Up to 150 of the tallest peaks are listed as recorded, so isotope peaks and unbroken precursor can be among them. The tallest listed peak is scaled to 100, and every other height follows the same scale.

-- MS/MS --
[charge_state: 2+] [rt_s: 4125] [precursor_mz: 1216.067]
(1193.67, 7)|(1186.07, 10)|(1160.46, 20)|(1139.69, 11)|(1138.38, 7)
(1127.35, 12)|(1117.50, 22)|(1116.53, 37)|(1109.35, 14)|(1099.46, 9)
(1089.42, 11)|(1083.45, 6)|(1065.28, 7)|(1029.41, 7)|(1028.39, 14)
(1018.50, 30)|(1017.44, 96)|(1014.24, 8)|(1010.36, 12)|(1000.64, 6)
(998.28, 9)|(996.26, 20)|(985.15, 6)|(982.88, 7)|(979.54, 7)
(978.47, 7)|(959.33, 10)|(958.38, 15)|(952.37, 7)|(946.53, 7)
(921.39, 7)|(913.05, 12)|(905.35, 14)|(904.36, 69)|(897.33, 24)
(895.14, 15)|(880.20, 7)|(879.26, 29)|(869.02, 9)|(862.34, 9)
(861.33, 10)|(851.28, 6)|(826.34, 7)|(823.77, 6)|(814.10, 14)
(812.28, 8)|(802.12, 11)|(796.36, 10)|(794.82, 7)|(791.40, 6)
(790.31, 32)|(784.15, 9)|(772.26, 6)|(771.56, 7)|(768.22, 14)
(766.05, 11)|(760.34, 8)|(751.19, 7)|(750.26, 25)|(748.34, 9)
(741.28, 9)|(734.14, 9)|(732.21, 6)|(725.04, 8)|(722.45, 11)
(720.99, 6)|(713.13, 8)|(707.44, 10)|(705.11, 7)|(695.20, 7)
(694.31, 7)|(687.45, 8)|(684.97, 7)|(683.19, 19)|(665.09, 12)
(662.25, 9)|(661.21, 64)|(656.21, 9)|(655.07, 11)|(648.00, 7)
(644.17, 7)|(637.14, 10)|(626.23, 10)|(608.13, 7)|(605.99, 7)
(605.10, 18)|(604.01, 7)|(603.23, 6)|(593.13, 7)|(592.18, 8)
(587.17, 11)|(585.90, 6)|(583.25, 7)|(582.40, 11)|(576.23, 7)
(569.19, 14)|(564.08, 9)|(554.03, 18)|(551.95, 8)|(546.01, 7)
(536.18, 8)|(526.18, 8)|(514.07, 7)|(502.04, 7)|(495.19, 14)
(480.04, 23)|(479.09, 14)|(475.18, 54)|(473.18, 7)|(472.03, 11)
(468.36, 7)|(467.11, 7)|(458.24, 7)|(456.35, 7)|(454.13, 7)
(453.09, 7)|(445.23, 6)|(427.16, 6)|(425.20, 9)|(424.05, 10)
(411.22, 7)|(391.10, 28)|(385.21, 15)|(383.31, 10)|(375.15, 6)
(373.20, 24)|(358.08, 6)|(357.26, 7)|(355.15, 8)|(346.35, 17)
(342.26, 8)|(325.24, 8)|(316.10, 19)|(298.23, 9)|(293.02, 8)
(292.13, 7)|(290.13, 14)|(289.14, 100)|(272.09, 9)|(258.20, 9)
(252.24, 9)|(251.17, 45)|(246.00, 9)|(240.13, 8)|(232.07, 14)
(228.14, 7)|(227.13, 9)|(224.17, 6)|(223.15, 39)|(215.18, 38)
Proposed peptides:
1) TITSSDYEMVTSVLNEWWGGR	99%
PTMs: none
Protein match: Uncharacterized protein YqjY (yqjY, P54562)
Location: 5-25
Organism: Bacillus subtilis
Fragment assignments:
m/z 232.07: y2
m/z 289.14: y3
m/z 475.18: y4
m/z 661.21: y5
m/z 790.31: y6
m/z 904.36: y7
m/z 1017.44: y8
m/z 1116.53: y9
m/z 215.18: b2
m/z 316.10: b3
m/z 605.10: b6
m/z 768.22: b7
m/z 897.33: b8
m/z 1028.39: b9
m/z 1127.35: b10
m/z 272.09: y3-NH3
m/z 458.24: y4-NH3
m/z 772.26: y6-H2O
m/z 385.21: b4-H2O
m/z 587.17: b6-H2O
m/z 750.26: b7-H2O
m/z 879.26: b8-H2O
m/z 1010.36: b9-H2O
m/z 375.15: a4
m/z 1099.46: y9-NH3 or a10
m/z 605.99: b6 M+1
m/z 662.25: y5 M+1
m/z 751.19: b7-H2O M+1
m/z 791.40: y6 M+1
m/z 880.20: b8-H2O M+1
m/z 905.35: y7 M+1
m/z 1018.50: y8 M+1
m/z 1029.41: b9 M+1
m/z 1117.50: y9 M+1

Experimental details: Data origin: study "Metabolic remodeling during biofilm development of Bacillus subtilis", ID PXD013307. Sample species: Bacillus subtilis subsp. subtilis NCIB 3610 = ATCC 6051 = DSM 10. Sample details: strain: NCIB 3610; material: pellicle biofilm cells; time: 32 h. The digest was prepared with trypsin. Acquired with HCD fragmentation. Expect fragment mass errors of up to 0.5 m/z.